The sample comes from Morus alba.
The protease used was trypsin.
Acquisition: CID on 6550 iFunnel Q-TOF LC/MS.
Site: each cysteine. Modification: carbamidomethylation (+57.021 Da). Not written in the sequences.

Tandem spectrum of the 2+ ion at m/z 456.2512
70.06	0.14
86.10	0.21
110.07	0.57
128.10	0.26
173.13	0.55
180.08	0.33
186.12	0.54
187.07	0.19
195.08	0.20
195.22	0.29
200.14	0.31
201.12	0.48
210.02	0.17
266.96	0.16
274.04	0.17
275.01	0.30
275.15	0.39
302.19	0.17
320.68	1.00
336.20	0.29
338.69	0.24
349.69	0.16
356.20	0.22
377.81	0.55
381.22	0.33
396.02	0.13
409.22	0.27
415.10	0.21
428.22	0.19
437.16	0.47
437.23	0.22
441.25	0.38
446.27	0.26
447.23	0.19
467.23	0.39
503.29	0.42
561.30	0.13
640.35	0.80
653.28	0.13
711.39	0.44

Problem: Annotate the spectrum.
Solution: 446.27 y4, 503.29 y5 +G, 640.35 y6 +H, 320.68 y6(2+), 711.39 y7 +A, 356.20 y7(2+), 201.12 b2 +SL, 409.22 b4 +AH, 173.13 a2, 86.10 imm(L/I), 110.07 imm(H)

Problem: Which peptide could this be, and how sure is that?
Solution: SLAHGGLTR (very likely)

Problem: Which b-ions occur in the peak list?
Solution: b2 and b4.